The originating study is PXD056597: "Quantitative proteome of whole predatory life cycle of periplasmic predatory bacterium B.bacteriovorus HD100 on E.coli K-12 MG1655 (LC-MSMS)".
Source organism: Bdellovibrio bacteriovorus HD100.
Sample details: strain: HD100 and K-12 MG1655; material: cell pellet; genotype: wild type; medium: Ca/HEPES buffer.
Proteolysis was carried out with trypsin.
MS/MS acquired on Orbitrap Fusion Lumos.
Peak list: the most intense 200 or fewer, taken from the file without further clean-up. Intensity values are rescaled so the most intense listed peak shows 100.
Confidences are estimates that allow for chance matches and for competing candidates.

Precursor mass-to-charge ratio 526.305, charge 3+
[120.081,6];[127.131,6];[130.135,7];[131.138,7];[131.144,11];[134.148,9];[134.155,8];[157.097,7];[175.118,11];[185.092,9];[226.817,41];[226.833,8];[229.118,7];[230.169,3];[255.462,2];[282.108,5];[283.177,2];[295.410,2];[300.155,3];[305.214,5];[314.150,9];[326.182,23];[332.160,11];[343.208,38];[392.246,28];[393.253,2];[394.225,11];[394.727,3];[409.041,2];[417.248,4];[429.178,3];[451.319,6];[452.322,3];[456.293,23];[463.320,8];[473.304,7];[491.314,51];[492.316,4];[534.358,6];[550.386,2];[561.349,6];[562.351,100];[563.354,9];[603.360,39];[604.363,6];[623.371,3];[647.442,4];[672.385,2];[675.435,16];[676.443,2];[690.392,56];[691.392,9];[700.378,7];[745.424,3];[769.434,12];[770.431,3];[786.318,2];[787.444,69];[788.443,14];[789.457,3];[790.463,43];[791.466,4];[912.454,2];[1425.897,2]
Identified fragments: 175.118 is y1; 343.208 is y3; 456.293 is y4; 603.360 is y5; 690.392 is y6; 787.444 is y7; 394.225 is y7^2; 392.246 is b1; 491.314 is b2; 562.351 is b3; 675.435 is b4; 790.463 is b5; 326.182 is y3-NH3; 672.385 is y6-H2O; 769.434 is y7-H2O; 473.304 is b2-H2O; 463.320 is a2; 534.358 is a3; 647.442 is a4; 157.097 is int PS-CO; 185.092 is int PS; 229.118 is int LD; 300.155 is int ALD; 314.150 is int PSF-H2O; 332.160 is int PSF; 120.081 is F immonium; 305.214 is tag ion; 127.131 is tag reporter; 130.135 is tag reporter; 131.138 is tag reporter; 131.144 is tag reporter; 134.148 is tag reporter; 134.155 is tag reporter; 393.253 is b1 M+1; 394.727 is y7^2 M+1; 492.316 is b2 M+1; 563.354 is b3 M+1; 604.363 is y5 M+1; 676.443 is b4 M+1; 691.392 is y6 M+1; 770.431 is y7-H2O M+1; 788.443 is y7 M+1; 791.466 is b5 M+1
ID: [TMTpro]-SVALDPSFIPAR
P(correct): 99%
Modifications: a TMTpro tag on the N-terminus; Formula: C66[13C]7H118N16[15N]2O20; Explained intensity: 86%; Bonds covered: 10 of 11; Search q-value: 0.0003; Source protein: Two-component response regulator (Bd2402, Q6MKI8); Species: Bdellovibrio bacteriovorus